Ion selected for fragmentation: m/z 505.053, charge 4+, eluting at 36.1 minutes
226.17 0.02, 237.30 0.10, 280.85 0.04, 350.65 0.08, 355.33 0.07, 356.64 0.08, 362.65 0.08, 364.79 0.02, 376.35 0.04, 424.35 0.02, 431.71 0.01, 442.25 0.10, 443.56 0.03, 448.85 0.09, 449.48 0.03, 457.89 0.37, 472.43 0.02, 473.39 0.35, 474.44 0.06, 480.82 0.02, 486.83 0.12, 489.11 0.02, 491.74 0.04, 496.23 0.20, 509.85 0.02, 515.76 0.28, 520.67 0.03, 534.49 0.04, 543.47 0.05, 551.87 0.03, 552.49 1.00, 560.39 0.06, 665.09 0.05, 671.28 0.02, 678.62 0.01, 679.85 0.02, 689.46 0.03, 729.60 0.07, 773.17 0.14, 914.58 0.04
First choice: [TMT6plex]-AIGSTSK[TMT6plex]PQESPK[TMT6plex] (99%)
Modified residues: a TMT 6/10/11-plex tag on the N-terminus, a TMT 6/10/11-plex tag on K7 and a TMT 6/10/11-plex tag on K13
Molecular formula: C80[13C]12H156N19[15N]3O27
Calculated mass: 2016.1824 Da
Intensity explained: 62%
Bond coverage: 5 of 12
Protein: DNA repair protein XRCC1 (XRCC1, P18887)
Taxon: Homo sapiens
Neutral mass: 2016.183 Da
Matched peaks: 552.49 b7^2+, 457.89 y6^2+, 473.39 y2, 773.17 b11^2+, 237.30 y2^2+, 448.85 y6-18^2+, 729.60 b10^2+, 474.44 y2 iso1, 560.39 y3, 665.09 b9^2+, 376.35 y1, 914.58 y6, 280.85 y3^2+, 689.46 y4

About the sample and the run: Organism of origin: Homo sapiens. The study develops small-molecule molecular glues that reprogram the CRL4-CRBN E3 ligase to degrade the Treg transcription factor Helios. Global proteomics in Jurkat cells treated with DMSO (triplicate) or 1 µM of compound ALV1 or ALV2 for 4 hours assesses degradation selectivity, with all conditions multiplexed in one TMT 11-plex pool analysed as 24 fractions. Sample details: run type: fraction series; strain: Jurkat; material: cells; health: T-cell acute lymphoblastic leukemia cell line; time: 4 hours; tmt channels: vehicle (DMSO) x3, ALV1 1 µM, ALV2 1 µM; fraction: 23. Proteins were digested with trypsin. MS instrument: Orbitrap Fusion Lumos | fragmentation: CID. The fragment scans are low resolution (about ±0.5 m/z).